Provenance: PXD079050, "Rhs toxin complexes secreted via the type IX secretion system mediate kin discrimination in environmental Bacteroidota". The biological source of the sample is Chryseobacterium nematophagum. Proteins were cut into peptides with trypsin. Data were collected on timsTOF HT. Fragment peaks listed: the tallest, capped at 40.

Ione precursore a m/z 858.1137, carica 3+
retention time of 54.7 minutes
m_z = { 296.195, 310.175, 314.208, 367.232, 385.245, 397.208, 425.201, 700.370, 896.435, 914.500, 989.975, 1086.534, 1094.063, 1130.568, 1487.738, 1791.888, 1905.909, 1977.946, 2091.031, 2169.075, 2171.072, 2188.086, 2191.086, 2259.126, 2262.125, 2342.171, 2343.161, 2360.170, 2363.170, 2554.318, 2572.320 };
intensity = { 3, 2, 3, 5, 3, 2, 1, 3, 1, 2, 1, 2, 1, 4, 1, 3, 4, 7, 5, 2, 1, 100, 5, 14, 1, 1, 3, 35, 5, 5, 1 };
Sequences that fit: {"LVTAPLAN(deam)GTFNTQ(deam)DLTLFKDYK": "uncertain", "LVTAPLAN(deam)GTFN(deam)TQDLTLFKDYK": "outside chance"}
The fragments leave the site open.
Neutral mass: 2571.319 Da
Peak identities, assuming the first: 296.195 = b_3-H2O+; 310.175 = y_2+; 314.208 = b_3+; 367.232 = b_4-H2O+; 385.245 = b_4+; 397.208 = int. PLAN(deam); 425.201 = y_3+; 700.370 = y_5+; 896.435 = y_15++; 914.500 = y_7+; 1791.888 = y_15+; 1977.946 = y_17+; 2091.031 = y_18+; 2171.072 = y_19-NH3+; 2188.086 = y_19+; 2259.126 = y_20+; 2342.171 = y_21-H2O+; 2343.161 = y_21-NH3+; 2360.170 = y_21+; 2572.320 = parent+